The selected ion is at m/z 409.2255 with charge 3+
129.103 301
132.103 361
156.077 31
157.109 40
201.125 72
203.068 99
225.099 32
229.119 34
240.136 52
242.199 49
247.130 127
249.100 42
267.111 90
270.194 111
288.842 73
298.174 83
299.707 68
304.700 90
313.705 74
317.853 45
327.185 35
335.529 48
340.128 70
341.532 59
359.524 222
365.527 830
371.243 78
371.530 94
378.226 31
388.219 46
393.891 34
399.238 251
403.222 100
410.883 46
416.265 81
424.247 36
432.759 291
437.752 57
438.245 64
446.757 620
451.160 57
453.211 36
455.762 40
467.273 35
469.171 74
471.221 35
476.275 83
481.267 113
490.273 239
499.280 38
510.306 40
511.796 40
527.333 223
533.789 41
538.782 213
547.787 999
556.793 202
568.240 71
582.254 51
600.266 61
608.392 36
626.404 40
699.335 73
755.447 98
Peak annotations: y(1) = 132.103 | y(2) = 247.130 | y(4) = 471.221 | y(5) = 600.266 | y(6) = 699.335 | b(2) = 270.194 | b(3) = 399.238 | b(4) = 527.333 | b(5) = 626.404 | b(5) 2+ = 313.705 | b(6) = 755.447 | b(6) 2+ = 378.226 | b(7) 2+ = 446.757 | b(8) 2+ = 490.273 | b(9) 2+ = 547.787 | y(2)-H2O = 229.119 | y(4)-H2O = 453.211 | y(5)-H2O = 582.254 | b(4)-NH3 = 510.306 | b(5)-H2O = 608.392 | b(5)-H2O 2+ = 304.700 | b(7)-H2O 2+ = 437.752 | b(7)-NH3 2+ = 438.245 | b(8)-H2O 2+ = 481.267 | b(9)-H2O 2+ = 538.782 | a(2) = 242.199 | a(3) = 371.243 | precursor-H2O 3+ = 403.222 | int. SD = 203.068 | int. HS = 225.099 | int. EH-H2O = 249.100 | int. EH = 267.111 | int. HSD = 340.128 | int. EHSD = 469.171
Best hit: RIEKVEHSDL
Certainty: 0.99
Elemental formula: C52H88N16O18; Precursor error: +6.9 ppm; Bond coverage: 8 of 9; Protein: Beta-2-microglobulin (B2M, P61769); Protein's organism: Homo sapiens; Neutral mass: 1224.655 Da

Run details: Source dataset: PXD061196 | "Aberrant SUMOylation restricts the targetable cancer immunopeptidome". The origin of the sample is Homo sapiens. Cells lysed in 1% CHAPS; HLA-A/B/C complexes immunopurified with W6/32 antibody, peptides eluted with 1% TFA, C18 desalted; nano-LC-MS/MS data-dependent acquisition on Orbitrap, unspecific Byonic search with netMHCpan binding assignment. Sample details: strain: Karpas-1106P; material: cells (cell line); health: primary mediastinal large B-cell lymphoma; extract: HLA class-I bound peptides (W6/32 immunopurification). Prep note: protease digestion skipped. Data were collected with HCD fragmentation on Q Exactive.